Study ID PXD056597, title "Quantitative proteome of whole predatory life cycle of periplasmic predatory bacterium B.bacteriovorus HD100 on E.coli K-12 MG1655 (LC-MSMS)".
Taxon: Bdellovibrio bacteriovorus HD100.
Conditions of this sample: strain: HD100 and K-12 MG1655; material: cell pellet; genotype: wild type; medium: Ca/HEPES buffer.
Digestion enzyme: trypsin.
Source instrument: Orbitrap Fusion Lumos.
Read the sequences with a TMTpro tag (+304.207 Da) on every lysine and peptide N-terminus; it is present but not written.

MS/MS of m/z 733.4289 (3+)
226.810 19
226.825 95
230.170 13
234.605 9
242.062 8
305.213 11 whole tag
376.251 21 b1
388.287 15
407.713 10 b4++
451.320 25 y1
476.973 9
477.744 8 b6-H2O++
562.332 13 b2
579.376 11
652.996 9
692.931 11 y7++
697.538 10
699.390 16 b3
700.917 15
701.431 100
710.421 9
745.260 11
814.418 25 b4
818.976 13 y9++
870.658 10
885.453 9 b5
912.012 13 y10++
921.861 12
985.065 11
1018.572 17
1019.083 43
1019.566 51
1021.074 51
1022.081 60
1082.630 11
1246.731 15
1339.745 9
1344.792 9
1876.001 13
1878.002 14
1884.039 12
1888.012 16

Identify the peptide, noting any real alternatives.
AWHDASETIKK
Est. probability: 0.99
Other possibilities: none in contention

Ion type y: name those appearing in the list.
y1, y7, y9 and y10.

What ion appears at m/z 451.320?
The signal at m/z 451.320 is annotated y1: the last residue (K), charge 1+.

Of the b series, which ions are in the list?
b1, b2, b3, b4 and b5.